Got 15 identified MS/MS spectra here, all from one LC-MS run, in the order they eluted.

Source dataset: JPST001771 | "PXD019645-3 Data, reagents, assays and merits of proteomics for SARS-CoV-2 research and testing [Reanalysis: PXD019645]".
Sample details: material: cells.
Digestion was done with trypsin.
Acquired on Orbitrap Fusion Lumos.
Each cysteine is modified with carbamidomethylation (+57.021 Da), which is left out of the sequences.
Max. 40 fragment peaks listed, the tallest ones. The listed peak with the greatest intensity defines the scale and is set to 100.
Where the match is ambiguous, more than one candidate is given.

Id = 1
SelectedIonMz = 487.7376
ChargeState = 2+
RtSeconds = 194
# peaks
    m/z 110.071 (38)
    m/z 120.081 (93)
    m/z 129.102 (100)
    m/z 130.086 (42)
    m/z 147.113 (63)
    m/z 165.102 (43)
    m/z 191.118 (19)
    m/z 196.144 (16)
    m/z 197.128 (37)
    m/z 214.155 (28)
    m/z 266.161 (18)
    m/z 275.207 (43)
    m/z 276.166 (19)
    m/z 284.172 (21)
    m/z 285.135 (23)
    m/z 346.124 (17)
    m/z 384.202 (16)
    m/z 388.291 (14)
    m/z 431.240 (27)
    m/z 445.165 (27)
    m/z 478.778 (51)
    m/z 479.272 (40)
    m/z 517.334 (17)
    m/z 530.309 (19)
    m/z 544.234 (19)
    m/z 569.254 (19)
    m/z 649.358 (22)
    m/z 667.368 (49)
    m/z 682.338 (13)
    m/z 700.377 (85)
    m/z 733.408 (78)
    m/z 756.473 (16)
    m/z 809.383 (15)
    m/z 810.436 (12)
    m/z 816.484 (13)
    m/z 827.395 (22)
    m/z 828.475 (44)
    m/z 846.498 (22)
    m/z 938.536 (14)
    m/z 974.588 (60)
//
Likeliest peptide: FCHVFHK - near certain
Labelled peaks: 110.07: H immonium, 120.08: F immonium, 129.10: y1-H2O, 130.09: y1-NH3, 147.11: y1, 266.16: y2-H2O, 284.17: y2, 384.20: int(HVF), 431.24: y3, 445.17: b3, 530.31: y4, 544.23: b4, 667.37: y5, 827.40: y6

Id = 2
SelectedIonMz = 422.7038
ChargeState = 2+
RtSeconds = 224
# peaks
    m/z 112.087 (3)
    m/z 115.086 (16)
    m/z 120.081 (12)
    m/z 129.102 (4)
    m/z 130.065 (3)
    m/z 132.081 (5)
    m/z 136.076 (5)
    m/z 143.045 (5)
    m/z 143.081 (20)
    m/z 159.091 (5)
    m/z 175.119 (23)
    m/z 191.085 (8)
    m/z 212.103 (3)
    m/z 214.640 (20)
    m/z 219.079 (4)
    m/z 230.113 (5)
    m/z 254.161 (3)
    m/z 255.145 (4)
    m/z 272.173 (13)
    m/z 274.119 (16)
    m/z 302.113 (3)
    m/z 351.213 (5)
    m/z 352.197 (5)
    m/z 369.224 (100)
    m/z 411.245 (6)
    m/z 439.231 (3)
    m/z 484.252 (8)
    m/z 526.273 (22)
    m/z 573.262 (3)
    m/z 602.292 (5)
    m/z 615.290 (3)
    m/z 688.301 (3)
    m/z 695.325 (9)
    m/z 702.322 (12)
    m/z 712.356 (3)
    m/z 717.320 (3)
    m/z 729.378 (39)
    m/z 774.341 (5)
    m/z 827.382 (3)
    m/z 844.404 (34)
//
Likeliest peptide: AASMDPPR - near certain
Labelled peaks: 112.09: R-NH3 immonium, 115.09: a2, 143.08: b2, 175.12: y1, 191.09: int(SM-CO), 212.10: b3-H2O, 219.08: int(SM), 230.11: b3, 254.16: y2-H2O, 255.15: y2-NH3, 272.17: y2, 351.21: y3-H2O, 352.20: y3-NH3, 369.22: y3, 484.25: y4, 615.29: y5, 702.32: y6

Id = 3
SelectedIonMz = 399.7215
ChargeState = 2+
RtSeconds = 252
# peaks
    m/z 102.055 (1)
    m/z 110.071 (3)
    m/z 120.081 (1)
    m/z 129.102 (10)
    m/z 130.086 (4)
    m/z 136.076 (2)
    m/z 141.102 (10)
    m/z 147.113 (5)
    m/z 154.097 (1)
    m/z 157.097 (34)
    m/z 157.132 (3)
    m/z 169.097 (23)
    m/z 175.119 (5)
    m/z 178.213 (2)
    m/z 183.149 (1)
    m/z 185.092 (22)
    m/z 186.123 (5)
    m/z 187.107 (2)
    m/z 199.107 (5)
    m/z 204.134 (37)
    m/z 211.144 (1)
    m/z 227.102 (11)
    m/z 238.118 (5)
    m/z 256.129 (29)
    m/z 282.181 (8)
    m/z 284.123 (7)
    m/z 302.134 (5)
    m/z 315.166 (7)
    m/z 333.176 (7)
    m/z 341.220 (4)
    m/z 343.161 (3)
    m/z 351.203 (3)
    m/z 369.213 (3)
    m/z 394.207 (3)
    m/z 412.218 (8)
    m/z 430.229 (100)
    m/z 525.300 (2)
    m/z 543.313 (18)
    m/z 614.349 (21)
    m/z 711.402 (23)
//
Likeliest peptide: SPAIPEGK - near certain
Labelled peaks: 102.06: E immonium, 129.10: y1-H2O, 130.09: y1-NH3, 141.10: int(PA-CO), 147.11: y1, 157.10: a2, 169.10: int(PA), 183.15: int(IP-CO), 185.09: b2, 186.12: y2-H2O, 187.11: y2-NH3, 199.11: int(PE-CO), 204.13: y2, 211.14: int(IP), 227.10: int(PE), 238.12: b3-H2O, 256.13: b3, 282.18: int(PAI), 284.12: int(PEG), 315.17: y3-H2O, 333.18: y3, 341.22: a4, 351.20: b4-H2O, 369.21: b4, 412.22: y4-H2O, 430.23: y4, 525.30: y5-H2O, 543.31: y5, 614.35: y6, 711.40: y7

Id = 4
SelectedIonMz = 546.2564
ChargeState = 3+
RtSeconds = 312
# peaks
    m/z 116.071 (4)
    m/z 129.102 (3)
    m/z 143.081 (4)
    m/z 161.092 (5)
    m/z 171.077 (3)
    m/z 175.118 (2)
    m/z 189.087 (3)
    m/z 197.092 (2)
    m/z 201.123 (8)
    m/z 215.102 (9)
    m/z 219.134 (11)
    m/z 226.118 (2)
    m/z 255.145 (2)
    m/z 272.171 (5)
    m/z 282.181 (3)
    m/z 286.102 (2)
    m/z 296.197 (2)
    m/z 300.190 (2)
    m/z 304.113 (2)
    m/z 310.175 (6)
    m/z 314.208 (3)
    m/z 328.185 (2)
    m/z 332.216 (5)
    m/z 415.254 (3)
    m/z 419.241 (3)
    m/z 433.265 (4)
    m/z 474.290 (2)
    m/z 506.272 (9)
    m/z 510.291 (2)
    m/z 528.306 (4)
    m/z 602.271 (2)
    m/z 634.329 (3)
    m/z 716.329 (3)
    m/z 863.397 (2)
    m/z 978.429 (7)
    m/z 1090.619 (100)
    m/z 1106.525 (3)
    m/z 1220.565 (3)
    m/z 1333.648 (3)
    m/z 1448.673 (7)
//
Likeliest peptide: STDLNKDDNQSFPR - near certain
Labelled peaks: 161.09: a2, 171.08: b2-H2O, 175.12: y1, 189.09: b2, 255.15: y2-NH3, 272.17: y2, 286.10: b3-H2O, 304.11: b3, 419.24: y3, 506.27: y4, 602.27: y10-NH3++, 634.33: y5, 716.33: y12-NH3++, 863.40: y7, 978.43: y8, 1106.53: y9, 1220.57: y10, 1333.65: y11, 1448.67: y12

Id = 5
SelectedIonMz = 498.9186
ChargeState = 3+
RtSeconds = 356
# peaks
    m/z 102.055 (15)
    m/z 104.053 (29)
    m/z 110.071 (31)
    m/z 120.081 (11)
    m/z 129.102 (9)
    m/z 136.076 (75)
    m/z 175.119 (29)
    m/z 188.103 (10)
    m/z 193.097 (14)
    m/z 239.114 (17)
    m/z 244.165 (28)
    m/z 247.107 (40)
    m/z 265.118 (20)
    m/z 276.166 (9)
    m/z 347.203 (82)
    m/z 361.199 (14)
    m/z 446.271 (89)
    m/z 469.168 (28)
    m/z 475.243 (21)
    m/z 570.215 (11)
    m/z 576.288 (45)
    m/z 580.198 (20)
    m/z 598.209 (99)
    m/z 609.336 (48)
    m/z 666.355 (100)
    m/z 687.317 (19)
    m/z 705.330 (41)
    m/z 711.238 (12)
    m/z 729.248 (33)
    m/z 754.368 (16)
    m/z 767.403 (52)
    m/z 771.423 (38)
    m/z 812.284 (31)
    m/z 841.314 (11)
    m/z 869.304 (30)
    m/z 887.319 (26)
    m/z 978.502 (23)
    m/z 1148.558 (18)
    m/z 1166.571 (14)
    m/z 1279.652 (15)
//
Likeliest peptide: NTLEEHPETSLPK - very likely
Labelled peaks: 102.06: E immonium, 110.07: H immonium, 129.10: y1-H2O, 188.10: a2, 244.17: y2, 771.42: y7, 1148.56: y10-H2O, 1166.57: y10, 1279.65: y11
Probably mixed in: HTDDEMTGYVATR/3 at m/z 499.22, with 175.12: y1, 239.11: b2, 276.17: y2, 347.20: y3, 446.27: y4, 469.17: b4, 598.21: b5, 609.34: y5, 666.36: y6, 729.25: b6, 767.40: y7, 887.32: b8

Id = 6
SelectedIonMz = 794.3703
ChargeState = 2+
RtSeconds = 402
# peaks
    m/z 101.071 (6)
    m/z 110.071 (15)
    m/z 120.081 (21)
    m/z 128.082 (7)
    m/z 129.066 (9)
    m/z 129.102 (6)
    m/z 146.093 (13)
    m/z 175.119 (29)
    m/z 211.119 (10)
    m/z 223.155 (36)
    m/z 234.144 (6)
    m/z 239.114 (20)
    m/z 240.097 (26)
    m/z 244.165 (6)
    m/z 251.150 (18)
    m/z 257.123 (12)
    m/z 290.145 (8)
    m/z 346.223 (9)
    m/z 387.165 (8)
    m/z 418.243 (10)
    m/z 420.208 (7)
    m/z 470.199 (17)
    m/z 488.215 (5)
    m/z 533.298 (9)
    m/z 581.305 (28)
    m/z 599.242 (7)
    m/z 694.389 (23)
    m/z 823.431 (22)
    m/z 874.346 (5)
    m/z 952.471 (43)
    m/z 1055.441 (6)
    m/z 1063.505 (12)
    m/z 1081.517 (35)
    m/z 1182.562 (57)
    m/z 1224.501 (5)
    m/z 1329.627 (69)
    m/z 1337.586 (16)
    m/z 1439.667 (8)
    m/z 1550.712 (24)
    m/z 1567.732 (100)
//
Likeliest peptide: HILEDSCAELGESK - very likely
Labelled peaks: 110.07: H immonium, 129.10: y1-H2O, 223.16: a2, 234.14: y2, 251.15: b2, 346.22: b3-H2O, 420.21: y4, 1055.44: b9, 1224.50: y11, 1337.59: y12

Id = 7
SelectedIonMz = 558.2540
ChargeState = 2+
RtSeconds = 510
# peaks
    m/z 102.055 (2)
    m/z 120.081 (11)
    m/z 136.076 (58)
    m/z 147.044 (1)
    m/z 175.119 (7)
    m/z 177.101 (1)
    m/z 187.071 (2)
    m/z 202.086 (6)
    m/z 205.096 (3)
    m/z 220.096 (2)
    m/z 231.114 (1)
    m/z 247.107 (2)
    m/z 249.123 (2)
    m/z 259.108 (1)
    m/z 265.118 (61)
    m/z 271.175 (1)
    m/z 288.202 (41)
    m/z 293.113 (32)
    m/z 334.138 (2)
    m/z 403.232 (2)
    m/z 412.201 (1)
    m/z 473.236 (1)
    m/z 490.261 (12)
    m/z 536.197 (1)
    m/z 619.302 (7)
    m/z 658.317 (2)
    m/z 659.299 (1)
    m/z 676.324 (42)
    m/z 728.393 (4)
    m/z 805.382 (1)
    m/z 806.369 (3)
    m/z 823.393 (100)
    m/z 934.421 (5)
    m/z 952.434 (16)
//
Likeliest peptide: YEFGESDLR - near certain
Labelled peaks: 102.06: E immonium, 120.08: F immonium, 136.08: Y immonium, 175.12: y1, 177.10: int(FG-CO), 187.07: int(GE), 205.10: int(FG), 265.12: a2, 271.18: y2-NH3, 288.20: y2, 293.11: b2, 334.14: int(EFG), 403.23: y3, 412.20: y7++, 473.24: y4-NH3, 490.26: y4, 619.30: y5, 658.32: y6-H2O, 659.30: y6-NH3, 676.32: y6, 805.38: y7-H2O, 806.37: y7-NH3, 823.39: y7, 934.42: y8-H2O, 952.43: y8

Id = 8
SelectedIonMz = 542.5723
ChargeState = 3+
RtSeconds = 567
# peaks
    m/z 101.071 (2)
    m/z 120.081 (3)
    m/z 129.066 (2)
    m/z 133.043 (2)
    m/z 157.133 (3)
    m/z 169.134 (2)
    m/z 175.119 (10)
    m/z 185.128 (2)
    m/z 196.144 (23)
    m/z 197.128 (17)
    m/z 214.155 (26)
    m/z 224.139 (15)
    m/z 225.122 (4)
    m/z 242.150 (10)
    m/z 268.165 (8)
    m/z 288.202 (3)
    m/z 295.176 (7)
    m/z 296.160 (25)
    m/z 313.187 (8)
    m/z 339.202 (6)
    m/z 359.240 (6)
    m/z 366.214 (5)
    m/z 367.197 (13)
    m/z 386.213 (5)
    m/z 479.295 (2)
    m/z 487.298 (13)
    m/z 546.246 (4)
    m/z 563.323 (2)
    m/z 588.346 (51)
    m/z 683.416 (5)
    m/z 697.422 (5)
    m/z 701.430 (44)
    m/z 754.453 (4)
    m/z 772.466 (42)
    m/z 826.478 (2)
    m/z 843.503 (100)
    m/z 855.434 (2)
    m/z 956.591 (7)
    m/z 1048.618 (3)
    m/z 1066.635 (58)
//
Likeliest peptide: FYMHDICICPNR - very likely
Labelled peaks: 120.08: F immonium, 133.04: C(cam) immonium, 175.12: y1, 386.21: y3, 546.25: y4

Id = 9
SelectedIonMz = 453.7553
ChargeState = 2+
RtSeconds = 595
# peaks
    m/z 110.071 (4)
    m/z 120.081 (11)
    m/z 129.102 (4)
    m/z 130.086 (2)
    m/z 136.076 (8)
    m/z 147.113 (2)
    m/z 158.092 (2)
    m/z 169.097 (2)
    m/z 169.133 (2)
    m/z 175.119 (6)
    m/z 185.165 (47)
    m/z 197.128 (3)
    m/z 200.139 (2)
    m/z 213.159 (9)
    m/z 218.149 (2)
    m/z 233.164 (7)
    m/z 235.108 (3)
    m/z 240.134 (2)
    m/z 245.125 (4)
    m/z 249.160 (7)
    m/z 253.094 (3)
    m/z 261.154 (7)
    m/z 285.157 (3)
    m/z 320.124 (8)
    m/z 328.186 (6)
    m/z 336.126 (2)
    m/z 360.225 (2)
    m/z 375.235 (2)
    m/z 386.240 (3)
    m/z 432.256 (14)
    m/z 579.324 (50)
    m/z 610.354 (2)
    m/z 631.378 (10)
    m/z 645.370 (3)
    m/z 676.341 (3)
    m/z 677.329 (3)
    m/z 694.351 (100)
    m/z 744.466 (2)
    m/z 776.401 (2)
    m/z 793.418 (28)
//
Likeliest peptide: IVDFGLSR - near certain
Labelled peaks: 120.08: F immonium, 158.09: y1-NH3, 175.12: y1, 185.17: a2, 213.16: b2, 245.13: y2-NH3, 320.12: int(DFG), 328.19: b3, 375.24: y3, 432.26: y4, 579.32: y5, 676.34: y6-H2O, 677.33: y6-NH3, 694.35: y6, 793.42: y7

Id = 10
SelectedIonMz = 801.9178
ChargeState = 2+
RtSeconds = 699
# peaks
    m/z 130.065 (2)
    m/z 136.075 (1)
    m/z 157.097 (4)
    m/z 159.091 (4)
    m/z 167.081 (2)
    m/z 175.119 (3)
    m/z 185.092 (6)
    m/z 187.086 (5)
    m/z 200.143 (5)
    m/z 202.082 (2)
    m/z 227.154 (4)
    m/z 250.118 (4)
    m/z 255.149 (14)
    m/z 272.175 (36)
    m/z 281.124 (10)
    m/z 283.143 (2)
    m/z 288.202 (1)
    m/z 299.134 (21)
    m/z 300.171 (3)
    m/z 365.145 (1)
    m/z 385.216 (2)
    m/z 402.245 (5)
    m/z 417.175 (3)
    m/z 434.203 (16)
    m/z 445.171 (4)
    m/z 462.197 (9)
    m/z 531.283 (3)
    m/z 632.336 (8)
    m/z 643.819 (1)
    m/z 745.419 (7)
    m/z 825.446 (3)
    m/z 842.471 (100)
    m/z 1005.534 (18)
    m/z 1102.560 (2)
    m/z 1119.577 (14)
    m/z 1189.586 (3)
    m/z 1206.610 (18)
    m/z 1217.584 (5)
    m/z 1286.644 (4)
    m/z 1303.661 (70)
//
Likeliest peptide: WIPSNYPITENIR - near certain
Labelled peaks: 136.08: Y immonium, 157.10: int(PS-CO), 159.09: W immonium, 167.08: int(PS-H2O), 175.12: y1, 185.09: int(PS), 202.08: int(SN), 272.18: a2, 281.12: int(PSN-H2O), 288.20: y2, 299.13: int(PSN), 300.17: b2, 365.15: int(SNY), 385.22: y3-NH3, 402.25: y3, 462.20: int(PSNY), 531.28: y4, 632.34: y5, 643.82: y11-NH3++, 745.42: y6, 825.45: y7-NH3, 842.47: y7, 1005.53: y8, 1102.56: y9-NH3, 1119.58: y9, 1189.59: y10-NH3, 1206.61: y10, 1286.64: y11-NH3, 1303.66: y11

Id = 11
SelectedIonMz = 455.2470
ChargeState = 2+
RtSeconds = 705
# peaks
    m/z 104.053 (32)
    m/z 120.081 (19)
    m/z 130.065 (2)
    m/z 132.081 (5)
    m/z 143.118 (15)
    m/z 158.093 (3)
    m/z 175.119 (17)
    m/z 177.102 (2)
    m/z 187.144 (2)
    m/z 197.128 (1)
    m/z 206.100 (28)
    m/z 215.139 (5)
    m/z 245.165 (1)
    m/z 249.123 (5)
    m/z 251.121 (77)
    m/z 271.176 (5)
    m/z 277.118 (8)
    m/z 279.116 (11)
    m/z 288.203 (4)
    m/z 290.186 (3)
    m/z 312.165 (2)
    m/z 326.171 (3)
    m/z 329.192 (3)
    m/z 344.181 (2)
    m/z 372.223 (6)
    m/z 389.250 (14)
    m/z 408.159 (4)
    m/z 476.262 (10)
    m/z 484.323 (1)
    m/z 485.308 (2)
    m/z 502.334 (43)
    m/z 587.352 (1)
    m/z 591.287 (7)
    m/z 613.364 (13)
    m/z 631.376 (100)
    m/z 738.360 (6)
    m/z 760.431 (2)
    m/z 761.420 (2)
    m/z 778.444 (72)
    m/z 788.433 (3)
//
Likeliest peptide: MFELTLR - near certain
Labelled peaks: 104.05: M immonium, 120.08: F immonium, 158.09: y1-NH3, 175.12: y1, 187.14: int(LT-CO), 197.13: int(LT-H2O), 215.14: int(LT), 249.12: int(FE-CO), 251.12: a2, 271.18: y2-NH3, 277.12: int(FE), 279.12: b2, 288.20: y2, 326.17: int(ELT-H2O), 344.18: int(ELT), 372.22: y3-NH3, 389.25: y3, 408.16: b3, 484.32: y4-H2O, 485.31: y4-NH3, 502.33: y4, 613.36: y5-H2O, 631.38: y5, 760.43: y6-H2O, 761.42: y6-NH3, 778.44: y6

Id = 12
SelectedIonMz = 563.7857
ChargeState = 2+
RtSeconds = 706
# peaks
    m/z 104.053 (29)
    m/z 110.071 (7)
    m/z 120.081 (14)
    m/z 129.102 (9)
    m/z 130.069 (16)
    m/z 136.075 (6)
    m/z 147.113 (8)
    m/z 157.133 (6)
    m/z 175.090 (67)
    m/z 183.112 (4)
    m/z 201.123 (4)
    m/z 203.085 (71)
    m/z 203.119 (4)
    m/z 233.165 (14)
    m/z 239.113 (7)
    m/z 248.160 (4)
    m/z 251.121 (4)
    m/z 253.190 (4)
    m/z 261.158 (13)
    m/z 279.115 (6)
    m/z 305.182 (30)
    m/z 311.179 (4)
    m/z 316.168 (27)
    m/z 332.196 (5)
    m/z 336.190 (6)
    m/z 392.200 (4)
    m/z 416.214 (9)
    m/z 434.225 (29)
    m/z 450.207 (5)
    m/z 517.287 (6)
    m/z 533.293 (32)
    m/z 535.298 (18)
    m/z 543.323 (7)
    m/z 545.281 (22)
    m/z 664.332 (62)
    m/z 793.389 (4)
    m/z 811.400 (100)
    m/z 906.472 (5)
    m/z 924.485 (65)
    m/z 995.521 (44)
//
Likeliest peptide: MALFMVEGTK - near certain
Labelled peaks: 104.05: M immonium, 120.08: F immonium, 129.10: y1-H2O, 147.11: y1, 175.09: a2, 203.09: b2, 233.17: int(LF-CO), 248.16: y2, 251.12: int(FM-CO), 261.16: int(LF), 279.12: int(FM), 305.18: y3, 316.17: b3, 332.20: int(ALF), 392.20: int(LFM), 416.21: y4-H2O, 434.23: y4, 533.29: y5, 664.33: y6, 793.39: y7-H2O, 811.40: y7, 906.47: y8-H2O, 924.49: y8, 995.52: y9

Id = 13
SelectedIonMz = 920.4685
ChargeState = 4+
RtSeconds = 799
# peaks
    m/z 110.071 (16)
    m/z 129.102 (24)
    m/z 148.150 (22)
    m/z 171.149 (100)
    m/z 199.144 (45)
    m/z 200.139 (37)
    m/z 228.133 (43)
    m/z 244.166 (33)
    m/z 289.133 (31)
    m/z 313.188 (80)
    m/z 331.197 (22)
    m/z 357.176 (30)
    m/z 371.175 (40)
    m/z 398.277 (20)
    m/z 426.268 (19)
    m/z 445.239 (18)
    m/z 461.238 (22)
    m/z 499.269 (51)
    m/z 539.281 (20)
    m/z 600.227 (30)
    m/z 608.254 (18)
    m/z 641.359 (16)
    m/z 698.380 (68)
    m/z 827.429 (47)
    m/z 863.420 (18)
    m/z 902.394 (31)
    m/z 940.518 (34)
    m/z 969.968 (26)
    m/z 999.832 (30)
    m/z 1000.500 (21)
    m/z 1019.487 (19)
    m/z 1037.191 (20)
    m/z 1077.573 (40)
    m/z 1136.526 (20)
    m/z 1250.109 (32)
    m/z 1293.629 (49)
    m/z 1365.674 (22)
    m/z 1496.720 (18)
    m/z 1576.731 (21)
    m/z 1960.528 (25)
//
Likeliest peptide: VVNLEQPLCKPYTVVDVSAAMASEHLEGPVNSPK - very likely
Labelled peaks: 110.07: H immonium, 129.10: y1-H2O, 171.15: a2, 199.14: b2, 200.14: int(NL-CO), 228.13: int(NL), 244.17: y2, 289.13: int(CK), 313.19: b3, 331.20: y3, 357.18: int(NLE), 371.18: int(PLC), 398.28: a4, 426.27: b4, 445.24: y4, 461.24: int(PYTV), 499.27: int(PLCK), 539.28: y10++, 641.36: y6, 698.38: y7, 827.43: y8, 940.52: y9, 969.97: y19++, 1019.49: y20++, 1077.57: y10, 1293.63: y12

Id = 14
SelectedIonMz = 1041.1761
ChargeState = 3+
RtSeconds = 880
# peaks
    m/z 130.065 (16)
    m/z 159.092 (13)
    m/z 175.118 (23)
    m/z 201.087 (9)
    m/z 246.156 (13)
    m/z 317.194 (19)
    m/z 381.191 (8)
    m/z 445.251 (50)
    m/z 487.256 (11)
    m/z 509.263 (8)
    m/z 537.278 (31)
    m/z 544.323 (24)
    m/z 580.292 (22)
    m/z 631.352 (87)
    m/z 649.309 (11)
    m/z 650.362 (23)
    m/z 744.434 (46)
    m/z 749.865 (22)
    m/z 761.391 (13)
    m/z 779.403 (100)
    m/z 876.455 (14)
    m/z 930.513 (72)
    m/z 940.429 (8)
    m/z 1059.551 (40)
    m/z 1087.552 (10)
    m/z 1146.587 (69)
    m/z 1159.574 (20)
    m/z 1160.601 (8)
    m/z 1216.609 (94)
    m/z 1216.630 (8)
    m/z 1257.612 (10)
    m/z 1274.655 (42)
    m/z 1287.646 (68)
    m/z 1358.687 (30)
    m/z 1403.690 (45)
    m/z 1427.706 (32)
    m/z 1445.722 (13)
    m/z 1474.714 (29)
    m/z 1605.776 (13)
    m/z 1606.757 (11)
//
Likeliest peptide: AATGVHIEPPWGAASAMAEQSEWLSVQAAR - near certain
Labelled peaks: 159.09: W immonium, 175.12: y1, 201.09: int(AE), 246.16: y2, 317.19: y3, 381.19: int(PPW), 445.25: y4, 487.26: b10++, 537.28: b6, 544.32: y5, 580.29: b11++, 631.35: y6, 650.36: b7, 744.43: y7, 761.39: b8-H2O, 779.40: b8, 876.46: b9, 930.51: y8, 1059.55: y9, 1146.59: y10, 1216.61: b12, 1257.61: y11-NH3, 1274.66: y11, 1287.65: b13, 1358.69: b14, 1403.69: y12, 1427.71: b15-H2O, 1445.72: b15, 1474.71: y13, 1605.78: y14

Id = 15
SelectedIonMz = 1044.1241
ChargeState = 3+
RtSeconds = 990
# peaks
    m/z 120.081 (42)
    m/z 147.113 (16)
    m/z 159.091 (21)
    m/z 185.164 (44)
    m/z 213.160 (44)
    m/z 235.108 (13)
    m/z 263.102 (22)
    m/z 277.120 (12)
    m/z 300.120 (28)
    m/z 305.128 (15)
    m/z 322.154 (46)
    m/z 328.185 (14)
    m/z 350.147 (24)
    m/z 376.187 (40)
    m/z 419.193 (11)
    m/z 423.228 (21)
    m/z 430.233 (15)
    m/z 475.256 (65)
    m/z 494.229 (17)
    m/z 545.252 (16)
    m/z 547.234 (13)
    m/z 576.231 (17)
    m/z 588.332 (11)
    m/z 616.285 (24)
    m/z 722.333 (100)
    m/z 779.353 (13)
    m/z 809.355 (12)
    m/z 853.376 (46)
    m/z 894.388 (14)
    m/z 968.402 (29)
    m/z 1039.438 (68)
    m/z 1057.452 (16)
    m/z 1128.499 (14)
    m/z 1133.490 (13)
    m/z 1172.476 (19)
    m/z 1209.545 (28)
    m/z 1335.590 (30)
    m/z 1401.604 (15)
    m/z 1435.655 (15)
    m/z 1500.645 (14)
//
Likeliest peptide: WYYPFHYAPFASDFEGIADMPSDFEK - very likely
Labelled peaks: 120.08: F immonium, 147.11: y1, 159.09: W immonium, 235.11: int(YA), 263.10: int(DF), 277.12: int(FE), 300.12: int(PSD), 322.15: a2, 350.15: b2, 423.23: y3, 545.25: int(YPFH), 576.23: int(PSDFE), 616.29: int(PFHYA), 722.33: y6, 853.38: y7, 894.39: b6, 968.40: y8, 1039.44: y9, 1057.45: b7, 1128.50: b8, 1209.55: y11